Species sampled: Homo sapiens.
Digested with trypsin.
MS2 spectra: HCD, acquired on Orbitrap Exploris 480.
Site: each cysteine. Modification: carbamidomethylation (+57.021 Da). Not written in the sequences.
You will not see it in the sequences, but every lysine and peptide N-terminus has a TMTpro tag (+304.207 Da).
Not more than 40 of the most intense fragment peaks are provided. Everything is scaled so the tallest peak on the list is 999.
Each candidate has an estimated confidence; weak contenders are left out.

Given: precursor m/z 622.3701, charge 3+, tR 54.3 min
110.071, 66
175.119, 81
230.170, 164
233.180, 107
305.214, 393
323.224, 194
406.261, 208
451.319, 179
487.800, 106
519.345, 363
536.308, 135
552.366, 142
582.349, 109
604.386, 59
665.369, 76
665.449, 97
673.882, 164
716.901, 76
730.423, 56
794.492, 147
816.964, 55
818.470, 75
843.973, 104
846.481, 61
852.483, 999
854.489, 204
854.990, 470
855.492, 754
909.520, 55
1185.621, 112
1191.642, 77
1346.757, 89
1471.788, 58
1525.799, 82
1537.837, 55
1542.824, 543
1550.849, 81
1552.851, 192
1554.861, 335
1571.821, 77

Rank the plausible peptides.
TLPPSRDELTK, 99%

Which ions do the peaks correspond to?
mz,ion
451.319,y(1) +K
552.366,y(2) +T
665.449,y(3) +L
794.492,y(4) +E
909.520,y(5) +D
1346.757,y(9)
673.882,y(9)^2+
730.423,y(10)^2+ +L
406.261,b(1) +T
519.345,b(2) +L
536.308,b(7)^2+
665.369,y(9)-NH3^2+
305.214,intact tag